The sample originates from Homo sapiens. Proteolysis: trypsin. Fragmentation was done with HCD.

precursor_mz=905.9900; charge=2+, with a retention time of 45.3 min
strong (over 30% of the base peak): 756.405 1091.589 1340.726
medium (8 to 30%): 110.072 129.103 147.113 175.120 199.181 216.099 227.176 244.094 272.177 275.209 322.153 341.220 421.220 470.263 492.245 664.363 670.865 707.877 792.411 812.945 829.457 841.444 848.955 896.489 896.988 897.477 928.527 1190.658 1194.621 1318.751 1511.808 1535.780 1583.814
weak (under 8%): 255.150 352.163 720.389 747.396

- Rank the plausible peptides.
  WLPSHVYVNQGEILR (confidence 0.99)

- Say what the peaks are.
  y1 at 175.12; y7 at 829.46; y8 at 928.53; y9 at 1091.59; y10 at 1190.66; y11^2+ at 664.36; y12^2+ at 707.88; y13 at 1511.81; y13^2+ at 756.41; y14^2+ at 812.95; b6 at 720.39; y13-H2O^2+ at 747.40; a2 at 272.18; precursor-H2O^2+ at 896.99; precursor-NH3^2+ at 897.48; int(IL-CO) at 199.18; int(IL) at 227.18; int(PSH) at 322.15; int(PSHV) at 421.22; imm(H) at 110.07

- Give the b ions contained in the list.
  b6.

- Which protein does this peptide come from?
  Prostate tumor-overexpressed gene 1 protein (PTOV1, Q86YD1), residues 280 to 294.